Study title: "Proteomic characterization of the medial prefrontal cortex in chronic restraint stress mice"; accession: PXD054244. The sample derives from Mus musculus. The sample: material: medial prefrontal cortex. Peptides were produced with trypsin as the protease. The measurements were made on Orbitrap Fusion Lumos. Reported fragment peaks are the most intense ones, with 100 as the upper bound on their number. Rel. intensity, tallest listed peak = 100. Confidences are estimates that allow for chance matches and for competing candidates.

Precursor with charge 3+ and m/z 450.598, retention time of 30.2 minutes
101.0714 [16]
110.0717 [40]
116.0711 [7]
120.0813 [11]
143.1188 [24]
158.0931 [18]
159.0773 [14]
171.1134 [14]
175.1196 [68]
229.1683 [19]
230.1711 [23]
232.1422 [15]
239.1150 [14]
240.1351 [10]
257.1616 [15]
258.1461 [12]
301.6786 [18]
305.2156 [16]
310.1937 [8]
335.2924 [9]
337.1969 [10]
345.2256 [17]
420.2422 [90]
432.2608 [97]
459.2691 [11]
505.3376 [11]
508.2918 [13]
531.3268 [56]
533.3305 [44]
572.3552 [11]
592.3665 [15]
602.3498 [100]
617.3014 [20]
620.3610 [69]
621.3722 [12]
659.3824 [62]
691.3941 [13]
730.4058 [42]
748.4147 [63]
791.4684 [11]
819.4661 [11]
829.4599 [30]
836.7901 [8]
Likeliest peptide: (+304.21)-DLSAGAVSAVR 99%
Mods: a TMTpro tag on the N-terminus; Share of listed intensity explained: 74%; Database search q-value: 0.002; Measured neutral mass: 1348.772 Da
Marked peaks: internal AV-28 = 143.1188, y1-17 = 158.0931, internal SA = 159.0773, internal AV = 171.1134, y1 = 175.1196, internal AVS-18 = 240.1351, y2-17 = 257.1616, internal AVS = 258.1461, whole tag = 305.2156, y3 = 345.2256, b1 = 420.2422, y4 = 432.2608, a2 = 505.3376, y5 = 531.3268, b2 = 533.3305, a3 = 592.3665, b3-18 = 602.3498, b3 = 620.3610, y7 = 659.3824, b4 = 691.3941, b5-18 = 730.4058, b5 = 748.4147, b6 = 819.4661